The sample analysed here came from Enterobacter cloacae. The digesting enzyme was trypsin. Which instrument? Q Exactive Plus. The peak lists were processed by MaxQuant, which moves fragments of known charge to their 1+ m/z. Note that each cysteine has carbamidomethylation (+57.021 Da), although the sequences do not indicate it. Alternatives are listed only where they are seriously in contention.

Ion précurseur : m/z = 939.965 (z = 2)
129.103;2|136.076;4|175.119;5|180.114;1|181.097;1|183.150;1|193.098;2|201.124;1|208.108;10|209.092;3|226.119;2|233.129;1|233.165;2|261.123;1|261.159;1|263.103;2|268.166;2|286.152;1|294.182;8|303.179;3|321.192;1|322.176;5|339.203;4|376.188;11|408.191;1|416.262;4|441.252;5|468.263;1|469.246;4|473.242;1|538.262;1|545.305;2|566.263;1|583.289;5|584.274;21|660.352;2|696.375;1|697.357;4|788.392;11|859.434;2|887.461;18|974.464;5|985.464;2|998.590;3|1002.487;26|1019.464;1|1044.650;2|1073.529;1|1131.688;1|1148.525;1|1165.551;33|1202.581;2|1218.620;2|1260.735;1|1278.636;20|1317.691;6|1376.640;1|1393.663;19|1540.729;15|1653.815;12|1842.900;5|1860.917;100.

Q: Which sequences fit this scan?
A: QPIFDLYDVENEIQR [0.99]

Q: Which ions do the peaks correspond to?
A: 175.119 (y(1)) | 303.179 (y(2)) | 416.262 (y(3)) | 545.305 (y(4)) | 788.392 (y(6)) | 887.461 (y(7)) | 1002.487 (y(8)) | 1165.551 (y(9)) | 1278.636 (y(10)) | 1393.663 (y(11)) | 1540.729 (y(12)) | 1653.815 (y(13)) | 226.119 (b(2)) | 339.203 (b(3)) | 286.152 (y(2)-17) | 985.464 (y(8)-17) | 1148.525 (y(9)-17) | 1376.640 (y(11)-17) | 208.108 (b(2)-18) | 209.092 (b(2)-17) | 321.192 (b(3)-18) | 322.176 (b(3)-17) | 468.263 (b(4)-18) | 469.246 (b(4)-17) | 584.274 (b(5)-17) | 696.375 (b(6)-18) | 859.434 (b(7)-18) | 974.464 (b(8)-18) | 1073.529 (b(9)-18) | 1202.581 (b(10)-18) | 233.165 (IF-28 internal) | 261.159 (IF internal) | 263.103 (FD internal) | 376.188 (IFD internal) | 473.242 (PIFD internal) | 136.076 (imm Y)

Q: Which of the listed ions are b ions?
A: b2 and b3.

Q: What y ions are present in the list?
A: y1, y2, y3, y4, y6, y7, y8, y9, y10, y11, y12 and y13.

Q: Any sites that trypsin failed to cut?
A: No.